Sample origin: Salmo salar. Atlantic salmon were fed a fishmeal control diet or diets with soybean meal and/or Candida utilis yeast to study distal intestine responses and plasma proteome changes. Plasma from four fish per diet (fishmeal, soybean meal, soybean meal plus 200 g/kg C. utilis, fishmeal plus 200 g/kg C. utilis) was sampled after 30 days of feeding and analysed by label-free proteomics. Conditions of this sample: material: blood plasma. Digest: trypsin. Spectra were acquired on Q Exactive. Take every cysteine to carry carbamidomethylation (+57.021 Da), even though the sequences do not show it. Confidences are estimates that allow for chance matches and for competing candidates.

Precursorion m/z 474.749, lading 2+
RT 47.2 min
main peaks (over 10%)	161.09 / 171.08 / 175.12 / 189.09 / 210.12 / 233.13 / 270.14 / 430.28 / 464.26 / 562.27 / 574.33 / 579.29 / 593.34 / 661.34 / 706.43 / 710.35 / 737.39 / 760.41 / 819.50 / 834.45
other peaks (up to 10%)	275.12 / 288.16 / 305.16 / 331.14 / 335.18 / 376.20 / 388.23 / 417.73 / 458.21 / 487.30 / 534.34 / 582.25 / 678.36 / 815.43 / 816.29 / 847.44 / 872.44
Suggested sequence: TSVVSGWGR
Certainty: near certain, 99%
Molecular formula: C41H65N13O13; Matched intensity: 50%; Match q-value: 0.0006; Neutral mass: 947.483 Da; Order taken from the database: S5-G8
Marked peaks: {"a2": 161.09, "b2-H2O": 171.08, "y1": 175.12, "b2": 189.09, "b3-H2O": 270.14, "b3": 288.16, "internal SGW": 331.14, "y4-NH3": 458.21, "y5": 562.27, "y6": 661.34, "y7": 760.41, "y8": 847.44}